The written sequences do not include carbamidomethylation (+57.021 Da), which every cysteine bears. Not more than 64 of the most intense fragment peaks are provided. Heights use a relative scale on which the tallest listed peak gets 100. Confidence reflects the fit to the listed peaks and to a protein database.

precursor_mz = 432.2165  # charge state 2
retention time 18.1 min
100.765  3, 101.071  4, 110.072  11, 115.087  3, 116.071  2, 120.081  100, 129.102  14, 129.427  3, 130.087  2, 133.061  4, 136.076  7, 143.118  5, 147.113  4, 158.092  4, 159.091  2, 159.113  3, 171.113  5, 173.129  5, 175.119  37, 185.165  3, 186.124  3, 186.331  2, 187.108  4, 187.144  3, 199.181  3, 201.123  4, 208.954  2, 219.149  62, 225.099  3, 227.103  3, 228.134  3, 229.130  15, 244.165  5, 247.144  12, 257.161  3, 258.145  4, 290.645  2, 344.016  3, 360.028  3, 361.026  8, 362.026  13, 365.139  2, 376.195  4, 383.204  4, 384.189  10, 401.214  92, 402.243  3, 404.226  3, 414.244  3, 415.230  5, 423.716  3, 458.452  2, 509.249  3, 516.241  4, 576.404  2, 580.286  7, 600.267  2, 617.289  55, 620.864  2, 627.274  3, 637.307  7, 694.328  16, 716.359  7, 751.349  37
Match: FVTDPER
Confidence: 0.98
Theoretical neutral mass: 862.4185 Da
Mass error: -0.0 ppm
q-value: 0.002
Organism: Mycobacterium tuberculosis
Measured neutral mass: 862.418 Da
Peptide ends: one end was not made by the enzyme
Residues the ladder does not order: P5-E6
Peaks accounted for:
100.765  3 (unknown), 101.071  4 (unknown), 110.072  11 (unknown), 115.087  3 (unknown), 116.071  2 (unknown), 120.081  100 (Imm-F), 129.102  14 (unknown), 129.427  3 (unknown), 130.087  2 (unknown), 133.061  4 (unknown), 136.076  7 (unknown), 143.118  5 (unknown), 147.113  4 (unknown), 158.092  4 (y1-NH3), 159.091  2 (unknown), 159.113  3 (unknown), 171.113  5 (unknown), 173.129  5 (internal VT-CO), 175.119  37 (y1), 185.165  3 (unknown), 186.124  3 (unknown), 186.331  2 (unknown), 187.108  4 (unknown), 187.144  3 (unknown), 199.181  3 (unknown), 201.123  4 (internal VT), 208.954  2 (unknown), 219.149  62 (a2), 225.099  3 (unknown), 227.103  3 (internal PE), 228.134  3 (unknown), 229.130  15 (unknown), 244.165  5 (unknown), 247.144  12 (b2), 257.161  3 (unknown), 258.145  4 (unknown), 290.645  2 (unknown), 344.016  3 (unknown), 360.028  3 (unknown), 361.026  8 (unknown), 362.026  13 (unknown), 365.139  2 (unknown), 376.195  4 (unknown), 383.204  4 (y3-H2O), 384.189  10 (y3-NH3), 401.214  92 (y3), 402.243  3 (unknown), 404.226  3 (unknown), 414.244  3 (unknown), 415.230  5 (unknown), 423.716  3 (unknown), 458.452  2 (unknown), 509.249  3 (unknown), 516.241  4 (y4), 576.404  2 (unknown), 580.286  7 (unknown), 600.267  2 (y5-NH3), 617.289  55 (y5), 620.864  2 (unknown), 627.274  3 (unknown), 637.307  7 (unknown), 694.328  16 (unknown), 716.359  7 (y6), 751.349  37 (unknown)

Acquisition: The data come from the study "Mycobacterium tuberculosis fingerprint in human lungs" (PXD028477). Species in the dataset: Homo sapiens and Mycobacterium tuberculosis H37Rv. Recorded for this sample: material: exhaled breath condensate; extract: total protein, trypsin digest. The peptides result from digestion with trypsin. Acquisition instrument: Q Exactive HF-X.